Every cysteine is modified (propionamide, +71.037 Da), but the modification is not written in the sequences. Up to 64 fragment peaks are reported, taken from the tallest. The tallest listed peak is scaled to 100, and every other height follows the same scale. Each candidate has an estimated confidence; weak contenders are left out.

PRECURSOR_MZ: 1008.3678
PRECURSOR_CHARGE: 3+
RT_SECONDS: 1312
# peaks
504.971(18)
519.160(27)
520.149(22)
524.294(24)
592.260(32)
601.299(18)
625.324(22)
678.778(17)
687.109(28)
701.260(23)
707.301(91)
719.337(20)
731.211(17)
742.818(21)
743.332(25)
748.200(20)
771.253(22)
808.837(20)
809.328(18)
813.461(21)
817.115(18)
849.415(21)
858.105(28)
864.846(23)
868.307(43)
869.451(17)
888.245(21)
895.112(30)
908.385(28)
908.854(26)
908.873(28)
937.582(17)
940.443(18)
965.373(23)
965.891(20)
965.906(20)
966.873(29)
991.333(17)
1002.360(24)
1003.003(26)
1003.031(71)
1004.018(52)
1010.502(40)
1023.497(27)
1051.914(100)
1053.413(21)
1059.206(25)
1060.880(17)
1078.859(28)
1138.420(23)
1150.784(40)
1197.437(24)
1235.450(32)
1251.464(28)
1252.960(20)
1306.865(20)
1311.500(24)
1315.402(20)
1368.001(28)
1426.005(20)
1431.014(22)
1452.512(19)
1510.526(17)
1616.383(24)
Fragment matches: y11^2+ = 678.778, y12^2+ = 707.301, y13^2+ = 742.818, y15^2+ = 864.846, y16^2+ = 908.385, y17^2+ = 965.373, y20^2+ = 1138.420, y22^2+ = 1252.960, b4 = 519.160, prec-H2O^3+ = 1002.360
ID: CDNDNDCGDNSDEAGCSHSCSSTQFK
Confidence in the match: 0.90
Other possibilities: none
Mods: only the fixed ones; Formula: C113H171N37O53S4; Calculated monoisotopic mass: 3022.0706 Da; Precursor error: +3.6 ppm; Bonds covered: 8 of 25; Source protein: Prolow-density lipoprotein receptor-related protein 1 (LRP1, Q07954); Protein's organism: Homo sapiens; Observed mass: 3022.082 Da; Residues whose order the peaks leave open: C1-D4, N5-D6, C7-D9, D12-E13, C16-K26

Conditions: The sample derives from Homo sapiens. The sample: material: cerebral cortex; clinical group: chronic traumatic encephalopathy; extract: sarkosyl-insoluble fraction. Peptides were generated by digestion with trypsin. Note that the instrument was timsTOF Pro.